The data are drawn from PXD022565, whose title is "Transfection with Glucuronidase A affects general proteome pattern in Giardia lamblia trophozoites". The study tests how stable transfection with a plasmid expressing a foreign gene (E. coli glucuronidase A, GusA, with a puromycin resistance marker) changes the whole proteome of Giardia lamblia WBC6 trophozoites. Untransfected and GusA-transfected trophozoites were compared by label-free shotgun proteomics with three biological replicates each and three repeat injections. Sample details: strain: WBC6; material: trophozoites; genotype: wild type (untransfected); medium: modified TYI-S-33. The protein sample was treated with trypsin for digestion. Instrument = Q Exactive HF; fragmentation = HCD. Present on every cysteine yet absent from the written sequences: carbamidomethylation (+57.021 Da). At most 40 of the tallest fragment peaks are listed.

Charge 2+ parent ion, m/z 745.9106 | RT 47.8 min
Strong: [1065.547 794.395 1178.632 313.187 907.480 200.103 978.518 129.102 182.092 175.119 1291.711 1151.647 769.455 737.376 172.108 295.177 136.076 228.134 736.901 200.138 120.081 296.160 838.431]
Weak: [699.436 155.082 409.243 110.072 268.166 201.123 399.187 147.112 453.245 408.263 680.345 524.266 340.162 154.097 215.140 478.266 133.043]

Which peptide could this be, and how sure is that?
QAILSAIGGGVWYR
Match confidence: 99%
Also possible: n/a

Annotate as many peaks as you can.
y1 (175.119), y3 (524.266), y5 (680.345), y6 (737.376), y7 (794.395), y8 (907.480), y9 (978.518), y10 (1065.547), y11 (1178.632), y12 (1291.711), b2 (200.103), b3 (313.187), b2-H2O (182.092), b3-H2O (295.177), b3-NH3 (296.160), b4-H2O (408.263), b4-NH3 (409.243), a2 (172.108), precursor-H2O^2+ (736.901), internal-LS (201.123), internal-IGG (228.134), imm Y (136.076)

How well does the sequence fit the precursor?
That is an error of +1.7 ppm, since the calculated m/z is 745.9094.